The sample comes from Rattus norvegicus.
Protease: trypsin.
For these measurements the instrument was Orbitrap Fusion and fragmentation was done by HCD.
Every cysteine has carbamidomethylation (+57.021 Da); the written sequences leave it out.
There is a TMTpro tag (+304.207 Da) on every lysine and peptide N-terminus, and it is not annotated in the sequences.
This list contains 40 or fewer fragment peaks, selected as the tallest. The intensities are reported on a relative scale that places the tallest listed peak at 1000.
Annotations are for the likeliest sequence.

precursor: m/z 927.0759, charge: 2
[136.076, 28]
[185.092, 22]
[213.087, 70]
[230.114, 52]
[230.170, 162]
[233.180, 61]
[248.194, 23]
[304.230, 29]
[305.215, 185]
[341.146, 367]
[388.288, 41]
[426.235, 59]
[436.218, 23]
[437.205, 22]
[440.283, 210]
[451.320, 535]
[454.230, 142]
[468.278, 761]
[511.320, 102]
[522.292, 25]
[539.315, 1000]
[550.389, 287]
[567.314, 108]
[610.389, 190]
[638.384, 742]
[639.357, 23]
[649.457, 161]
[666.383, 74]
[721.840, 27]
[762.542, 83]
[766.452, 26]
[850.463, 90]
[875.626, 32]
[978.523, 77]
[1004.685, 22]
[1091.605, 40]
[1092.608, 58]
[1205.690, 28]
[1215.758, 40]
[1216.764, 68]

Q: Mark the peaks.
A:
y1 +K: 451.320
y2 +V: 550.389
y3 +V: 649.457
y4 +L: 762.542
y5 +I: 875.626
y8 +PDQ: 1215.758
b1 +Y: 468.278
b2 +A: 539.315
b3 +V: 638.384
b5 +PD: 850.463
b6 +Q: 978.523
b7 +I: 1091.605
a1: 440.283
a2: 511.320
a3: 610.389
internal PD-CO: 185.092
internal PD: 213.087
internal PDQ: 341.146
internal PDQI: 454.230
internal PDQIL: 567.314
internal PDQILV: 666.383
imm. Y: 136.076
tag ion: 305.215

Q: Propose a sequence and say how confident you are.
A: YAVPDQILVVK
Confidence in the match: confident
Lower-ranked matches: -

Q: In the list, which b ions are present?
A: b1, b2, b3, b5, b6 and b7.

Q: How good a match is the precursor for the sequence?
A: The m/z calculates to 927.0732, so the error is +2.9 ppm.

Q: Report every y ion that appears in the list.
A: y1, y2, y3, y4, y5 and y8.

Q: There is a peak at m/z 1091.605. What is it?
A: m/z 1091.605 is due to b7, that is, the first 7 residues (YAVPDQI), charge 1+.